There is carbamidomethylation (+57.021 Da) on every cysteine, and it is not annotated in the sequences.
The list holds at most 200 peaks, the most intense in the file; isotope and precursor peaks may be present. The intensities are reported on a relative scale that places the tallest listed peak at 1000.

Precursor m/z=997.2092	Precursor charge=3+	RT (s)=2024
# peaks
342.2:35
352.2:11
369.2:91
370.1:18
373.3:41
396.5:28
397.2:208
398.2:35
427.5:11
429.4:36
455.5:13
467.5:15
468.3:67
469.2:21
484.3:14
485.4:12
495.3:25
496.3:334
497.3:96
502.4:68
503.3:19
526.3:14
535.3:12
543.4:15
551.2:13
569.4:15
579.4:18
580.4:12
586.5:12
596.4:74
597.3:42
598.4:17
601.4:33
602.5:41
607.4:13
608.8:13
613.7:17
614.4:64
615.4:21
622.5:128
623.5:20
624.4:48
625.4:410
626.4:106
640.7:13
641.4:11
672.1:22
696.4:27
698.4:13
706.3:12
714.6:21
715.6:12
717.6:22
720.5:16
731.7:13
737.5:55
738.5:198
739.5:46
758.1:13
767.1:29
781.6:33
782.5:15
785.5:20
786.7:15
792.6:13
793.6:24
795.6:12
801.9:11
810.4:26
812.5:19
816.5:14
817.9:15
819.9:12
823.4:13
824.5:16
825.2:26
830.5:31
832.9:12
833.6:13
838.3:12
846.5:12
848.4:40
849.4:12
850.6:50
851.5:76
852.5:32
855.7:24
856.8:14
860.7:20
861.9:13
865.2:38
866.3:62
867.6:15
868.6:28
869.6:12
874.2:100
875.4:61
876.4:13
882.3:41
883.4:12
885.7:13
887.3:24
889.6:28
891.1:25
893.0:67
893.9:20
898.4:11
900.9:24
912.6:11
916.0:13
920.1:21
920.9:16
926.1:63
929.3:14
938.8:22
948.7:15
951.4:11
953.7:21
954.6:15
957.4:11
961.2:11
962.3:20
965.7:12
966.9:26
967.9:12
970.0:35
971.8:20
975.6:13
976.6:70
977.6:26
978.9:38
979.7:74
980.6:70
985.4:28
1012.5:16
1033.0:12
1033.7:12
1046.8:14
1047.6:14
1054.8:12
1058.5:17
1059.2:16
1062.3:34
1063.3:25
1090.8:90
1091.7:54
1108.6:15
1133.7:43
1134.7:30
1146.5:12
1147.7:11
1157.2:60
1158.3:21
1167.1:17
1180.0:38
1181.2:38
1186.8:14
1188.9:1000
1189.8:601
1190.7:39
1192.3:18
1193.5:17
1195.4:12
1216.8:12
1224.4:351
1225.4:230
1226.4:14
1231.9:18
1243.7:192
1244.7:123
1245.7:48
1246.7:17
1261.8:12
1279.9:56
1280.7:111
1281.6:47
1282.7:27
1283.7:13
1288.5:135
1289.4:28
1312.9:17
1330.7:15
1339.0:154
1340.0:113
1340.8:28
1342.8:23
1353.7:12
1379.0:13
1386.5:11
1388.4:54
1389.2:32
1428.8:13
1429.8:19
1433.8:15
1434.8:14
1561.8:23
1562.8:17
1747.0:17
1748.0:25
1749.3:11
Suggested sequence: TLVTQAPVGVM[Oxidation]VGHLQVPGLTGSEPASLSK, confident, 99%
Mods: oxidation on M11
Formula: C131H221N35O42S
Monoisotopic mass: 2988.5954 Da
Precursor mass error: +3.5 ppm
Intensity explained: 31%
Bond coverage: 10 of 29
From protein: Beta-hexosaminidase LpqI (lpqI, L7N6B0)
Taxon: Mycobacterium tuberculosis
Observed mass: 2988.606 Da
Residues whose order the peaks leave open: T1-L2, P7-V8, G9-V12, G13-Q16, P18-E24, P25-K30
Assigned peaks: b4-H2O = 397.2 | b4-H2O isotope = 398.2 | b6-H2O = 596.4 | y6 = 602.5 | b6 = 614.4 | b6 isotope = 615.4 | y13²⁺ = 622.5 | b8 = 810.4 | b17²⁺ = 874.2 | y18²⁺ = 889.6 | y22²⁺ = 1090.8 | y24²⁺ = 1188.9 | y25²⁺ = 1224.4 | y13 = 1243.7 | y13 isotope = 1244.7 | y26²⁺ = 1288.5 | y27²⁺ = 1339.0 | y14 = 1342.8 | y28²⁺ = 1388.4

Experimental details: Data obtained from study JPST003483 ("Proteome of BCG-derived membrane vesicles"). Sample species: Mycobacterium tuberculosis variant bovis BCG. Vesicle proteins (10 µg) separated by 12% SDS-PAGE, Coomassie stained, 4 gel pieces per lane excised, reduced, alkylated, trypsin in-gel digested; nanoLC-MS/MS on Orbitrap Velos Pro with Advance UHPLC. The sample: strain: BCG; material: membrane vesicles; extract: SDS-PAGE in-gel tryptic digest. Enzyme used for proteolysis: trypsin. Run on LTQ Orbitrap Velos Pro. Fragment masses are of low resolution, good to about 0.5 m/z.